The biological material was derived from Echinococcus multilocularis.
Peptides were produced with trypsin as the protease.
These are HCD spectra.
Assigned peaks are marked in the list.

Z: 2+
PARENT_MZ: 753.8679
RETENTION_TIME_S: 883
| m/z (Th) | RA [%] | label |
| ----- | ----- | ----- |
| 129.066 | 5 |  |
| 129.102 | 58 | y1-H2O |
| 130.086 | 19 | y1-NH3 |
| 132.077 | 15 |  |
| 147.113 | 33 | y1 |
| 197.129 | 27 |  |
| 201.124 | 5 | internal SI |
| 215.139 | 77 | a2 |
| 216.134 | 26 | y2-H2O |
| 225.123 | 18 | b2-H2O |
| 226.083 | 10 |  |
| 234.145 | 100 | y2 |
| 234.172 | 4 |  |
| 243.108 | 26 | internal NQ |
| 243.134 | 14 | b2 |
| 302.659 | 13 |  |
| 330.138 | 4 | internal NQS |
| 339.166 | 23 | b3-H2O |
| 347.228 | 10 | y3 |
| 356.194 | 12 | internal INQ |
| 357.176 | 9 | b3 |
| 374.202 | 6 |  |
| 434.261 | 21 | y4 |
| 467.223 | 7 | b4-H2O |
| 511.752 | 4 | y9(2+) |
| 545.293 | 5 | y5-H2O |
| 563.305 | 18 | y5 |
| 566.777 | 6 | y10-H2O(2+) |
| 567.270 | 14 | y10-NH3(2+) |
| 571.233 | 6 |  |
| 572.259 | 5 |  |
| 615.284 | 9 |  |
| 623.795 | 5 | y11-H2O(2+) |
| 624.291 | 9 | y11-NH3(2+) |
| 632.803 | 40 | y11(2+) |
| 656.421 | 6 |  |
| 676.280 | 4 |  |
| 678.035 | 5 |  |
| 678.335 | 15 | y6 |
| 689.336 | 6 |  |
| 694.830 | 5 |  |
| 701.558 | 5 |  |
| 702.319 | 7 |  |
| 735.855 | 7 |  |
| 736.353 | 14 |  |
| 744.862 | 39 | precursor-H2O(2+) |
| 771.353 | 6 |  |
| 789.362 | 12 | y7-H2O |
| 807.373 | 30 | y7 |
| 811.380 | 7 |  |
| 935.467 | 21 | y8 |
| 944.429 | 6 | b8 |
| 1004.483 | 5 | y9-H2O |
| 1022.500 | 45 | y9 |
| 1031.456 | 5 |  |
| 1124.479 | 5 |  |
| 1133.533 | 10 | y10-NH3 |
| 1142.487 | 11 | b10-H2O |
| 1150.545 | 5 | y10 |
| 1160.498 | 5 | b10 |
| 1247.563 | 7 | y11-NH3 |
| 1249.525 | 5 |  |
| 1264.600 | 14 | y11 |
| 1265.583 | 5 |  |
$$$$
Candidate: EINQSKEDESISK (0.99)
PTMs: none
Monoisotopic mass: 1505.7209 Da
Mass error: +0.2 ppm
Matched intensity: 80%
Protein: Nascent polypeptide associated complex subunit (EmuJ_001007300, A0A068YCS1)
Taxon: Echinococcus multilocularis
Observed mass: 1505.721 Da
Residues whose order the peaks leave open: E1-I2